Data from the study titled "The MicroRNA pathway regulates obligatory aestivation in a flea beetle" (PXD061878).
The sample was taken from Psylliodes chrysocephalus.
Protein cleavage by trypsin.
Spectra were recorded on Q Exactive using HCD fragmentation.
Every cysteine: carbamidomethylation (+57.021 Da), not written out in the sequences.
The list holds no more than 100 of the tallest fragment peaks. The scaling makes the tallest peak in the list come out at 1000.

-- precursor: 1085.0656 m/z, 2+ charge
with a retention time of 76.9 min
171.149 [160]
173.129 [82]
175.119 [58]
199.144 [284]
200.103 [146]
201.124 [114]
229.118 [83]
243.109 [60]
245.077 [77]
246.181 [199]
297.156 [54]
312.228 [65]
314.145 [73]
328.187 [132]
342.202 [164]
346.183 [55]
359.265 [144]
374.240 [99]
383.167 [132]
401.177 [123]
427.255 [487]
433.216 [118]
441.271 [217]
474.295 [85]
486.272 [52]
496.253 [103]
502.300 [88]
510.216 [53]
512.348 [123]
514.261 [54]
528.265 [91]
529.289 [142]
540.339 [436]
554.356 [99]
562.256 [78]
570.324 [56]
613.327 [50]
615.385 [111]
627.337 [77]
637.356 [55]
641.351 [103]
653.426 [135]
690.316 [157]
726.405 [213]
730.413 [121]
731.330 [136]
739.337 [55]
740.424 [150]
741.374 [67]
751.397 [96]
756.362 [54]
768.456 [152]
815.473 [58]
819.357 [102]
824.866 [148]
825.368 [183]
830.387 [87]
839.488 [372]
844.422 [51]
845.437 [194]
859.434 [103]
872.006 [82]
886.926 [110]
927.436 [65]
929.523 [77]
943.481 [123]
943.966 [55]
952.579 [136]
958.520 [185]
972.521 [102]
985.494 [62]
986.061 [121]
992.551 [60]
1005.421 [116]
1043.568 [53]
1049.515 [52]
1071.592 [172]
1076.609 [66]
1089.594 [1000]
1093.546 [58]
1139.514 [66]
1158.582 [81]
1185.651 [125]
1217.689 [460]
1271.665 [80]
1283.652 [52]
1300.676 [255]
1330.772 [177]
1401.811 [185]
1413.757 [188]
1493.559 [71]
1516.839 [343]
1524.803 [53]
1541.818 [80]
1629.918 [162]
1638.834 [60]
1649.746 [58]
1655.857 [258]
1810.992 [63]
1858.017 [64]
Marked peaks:
y2: 246.181
y3: 374.240
y4: 502.300
y5: 615.385
y6: 730.413
y7: 845.437
y8: 958.520
y9: 1071.592
y10: 1185.651
y11: 1300.676
y12: 1413.757
y13: 1541.818
y14: 1655.857
b2: 200.103
b3: 314.145
b4: 401.177
b5: 514.261
b7: 756.362
y11-17: 1283.652
y13-17: 1524.803
y14-17: 1638.834
b4-18: 383.167
b5-18: 496.253
b7-17: 739.337
LLD internal: 342.202
Shortlist:
1. AQNSINQLDNLLDDLQQVK (99%)
Mods: none | Theoretical neutral mass: 2168.1073 Da | Mass error: +4.3 ppm | Share of listed intensity explained: 24% | Protein match: Uncharacterized protein (PSYICH_LOCUS12632, A0A9P0D0I9) | Residues: 138-156